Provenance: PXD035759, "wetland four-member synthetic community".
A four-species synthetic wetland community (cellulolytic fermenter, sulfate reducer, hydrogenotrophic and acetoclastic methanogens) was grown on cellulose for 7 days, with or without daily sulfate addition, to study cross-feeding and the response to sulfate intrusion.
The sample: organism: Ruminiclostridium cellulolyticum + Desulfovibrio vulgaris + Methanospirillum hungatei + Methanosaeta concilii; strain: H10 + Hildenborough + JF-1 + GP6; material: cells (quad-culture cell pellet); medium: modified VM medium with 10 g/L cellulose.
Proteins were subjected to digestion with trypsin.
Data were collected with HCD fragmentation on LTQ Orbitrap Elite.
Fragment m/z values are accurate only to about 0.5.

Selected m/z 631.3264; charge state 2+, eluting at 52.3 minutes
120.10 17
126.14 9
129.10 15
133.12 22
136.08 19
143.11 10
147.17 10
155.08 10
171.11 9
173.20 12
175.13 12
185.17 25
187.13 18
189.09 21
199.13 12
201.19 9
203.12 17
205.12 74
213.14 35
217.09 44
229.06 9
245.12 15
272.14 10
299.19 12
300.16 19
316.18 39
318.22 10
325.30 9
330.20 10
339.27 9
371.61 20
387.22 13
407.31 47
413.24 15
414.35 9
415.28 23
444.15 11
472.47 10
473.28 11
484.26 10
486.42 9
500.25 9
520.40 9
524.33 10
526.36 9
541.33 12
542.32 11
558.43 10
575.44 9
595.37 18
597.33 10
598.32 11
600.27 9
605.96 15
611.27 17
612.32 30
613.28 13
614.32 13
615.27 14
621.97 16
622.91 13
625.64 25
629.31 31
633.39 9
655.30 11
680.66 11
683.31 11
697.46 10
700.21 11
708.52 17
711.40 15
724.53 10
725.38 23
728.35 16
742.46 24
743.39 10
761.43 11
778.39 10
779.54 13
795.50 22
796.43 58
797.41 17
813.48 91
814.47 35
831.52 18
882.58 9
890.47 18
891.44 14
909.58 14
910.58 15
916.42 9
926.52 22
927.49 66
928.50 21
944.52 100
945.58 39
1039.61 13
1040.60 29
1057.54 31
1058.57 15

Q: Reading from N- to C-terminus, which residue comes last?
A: It is serine (S).

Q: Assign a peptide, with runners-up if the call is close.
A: SELNNAIAMLVS, probability 99%

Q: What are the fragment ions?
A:
187.13	y2-H2O
189.09	a2
199.13	b2-H2O
205.12	y2
217.09	b2
318.22	y3
330.20	b3
444.15	b4
520.40	y5
541.33	b5-NH3
611.27	b6-H2O
612.32	b6-NH3
613.28	b6-NH3 M+1
629.31	b6
633.39	y6
725.38	b7-NH3
742.46	b7
743.39	b7 M+1
796.43	b8-NH3
797.41	b8-NH3 M+1
813.48	b8
814.47	b8 M+1
927.49	b9-NH3
928.50	b9-NH3 M+1
944.52	b9
945.58	b9 M+1
1057.54	b10
1058.57	b10 M+1

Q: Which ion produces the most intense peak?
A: The ion b9 accounts for m/z 944.52: the first 9 residues (SELNNAIAM), charge 1+.

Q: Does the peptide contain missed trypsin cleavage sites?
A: Missed cleavages: none.